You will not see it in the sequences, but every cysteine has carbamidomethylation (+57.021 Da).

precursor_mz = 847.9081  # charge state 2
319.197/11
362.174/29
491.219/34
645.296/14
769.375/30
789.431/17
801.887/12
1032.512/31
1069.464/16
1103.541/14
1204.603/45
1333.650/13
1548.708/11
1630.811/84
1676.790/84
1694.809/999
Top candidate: M[+15.9949]K[+86.0368]ETAENYLGHTAK
Posterior probability: 0.90
Modifications: oxidation on M1 and hydroxyisobutyrylation on K2; Molecular formula: C72H115N19O26S; Monoisotopic mass: 1693.7981 Da; Explained intensity: 85%; Precursor neutral mass: 1693.802 Da
Peak assignments: 319.20 is y3, 362.17 is b2, 491.22 is b3, 645.30 is b5-H2O, 789.43 is y7, 1032.51 is y9, 1069.46 is b8, 1103.54 is y10, 1204.60 is y11, 1333.65 is y12, 1548.71 is b13, 1694.81 is p

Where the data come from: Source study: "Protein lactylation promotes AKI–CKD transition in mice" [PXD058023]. The sample under study is from Mus musculus. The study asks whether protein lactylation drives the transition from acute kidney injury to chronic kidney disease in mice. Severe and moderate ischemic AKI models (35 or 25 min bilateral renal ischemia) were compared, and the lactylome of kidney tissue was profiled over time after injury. Conditions of this sample: material: kidney. Peptides were generated by digestion with trypsin. The data come from timsTOF Pro. These are deconvoluted peaks, so an ion of higher charge, the precursor included, can appear at its 1+ m/z.